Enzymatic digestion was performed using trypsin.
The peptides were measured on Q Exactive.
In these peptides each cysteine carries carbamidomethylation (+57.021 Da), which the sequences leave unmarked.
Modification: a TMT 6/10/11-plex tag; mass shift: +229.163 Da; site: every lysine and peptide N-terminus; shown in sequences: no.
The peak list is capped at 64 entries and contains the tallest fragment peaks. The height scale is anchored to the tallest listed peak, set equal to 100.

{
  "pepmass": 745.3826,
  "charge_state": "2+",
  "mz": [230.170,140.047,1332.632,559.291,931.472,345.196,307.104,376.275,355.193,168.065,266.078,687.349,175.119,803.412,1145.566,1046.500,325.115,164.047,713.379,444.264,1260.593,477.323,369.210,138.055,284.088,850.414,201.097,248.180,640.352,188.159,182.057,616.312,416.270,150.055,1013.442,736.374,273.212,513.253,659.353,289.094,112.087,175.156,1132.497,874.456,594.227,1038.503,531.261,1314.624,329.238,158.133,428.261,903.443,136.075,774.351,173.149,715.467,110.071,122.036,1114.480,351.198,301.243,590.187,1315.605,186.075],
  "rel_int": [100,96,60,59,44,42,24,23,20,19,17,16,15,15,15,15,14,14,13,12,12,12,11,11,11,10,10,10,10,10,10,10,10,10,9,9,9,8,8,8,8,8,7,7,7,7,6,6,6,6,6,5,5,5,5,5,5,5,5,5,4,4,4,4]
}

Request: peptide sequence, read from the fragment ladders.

The precursor is at m/z 745.3826, its charge is 2+, and its neutral mass is 1488.751 Da.

The y series goes from the C-terminus, and its starting value is water plus a proton (19.018):
y1 376.275: +357.257 = K(+229.16)
y2 477.323: +101.048 = T
y3 640.352: +163.029 = M(+31.99)
y4 803.412: +163.060 = Y
y5 874.456: +71.044 = A
y6 931.472: +57.016 = G
y7 1046.500: +115.028 = D
y8 1145.566: +99.066 = V
Last y ion to whole peptide (MH+): 344.19 = D with the terminal +229.16

b series, read from the N-terminus, beginning at a proton (1.007):
b1 345.196: +344.189 = D with the terminal +229.16
b2 444.264: +99.068 = V
b3 559.291: +115.027 = D
b4 616.312: +57.021 = G
b5 687.349: +71.037 = A
b6 850.414: +163.065 = Y
b7 1013.442: +163.028 = M(+31.99)
b8 1114.480: +101.038 = T
Going from the last b ion to the whole peptide (MH+ minus water): 357.27 = K(+229.16)

The matched peptide is DVDGAYM[Dioxidation]TK, calculated mass 1488.754 Da.

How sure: high, 90%
Annotated peaks: 230.170 (tag ion) | 559.291 (b3) | 931.472 (y6) | 345.196 (b1) | 376.275 (y1) | 687.349 (b5) | 803.412 (y4) | 1145.566 (y8) | 1046.500 (y7) | 444.264 (b2) | 477.323 (y2) | 850.414 (b6) | 640.352 (y3) | 616.312 (b4) | 416.270 (a2) | 1013.442 (b7) | 736.374 (p-H2O²⁺) | 659.353 (a5) | 874.456 (y5) | 136.075 (imm(Y)) | 1114.480 (b8)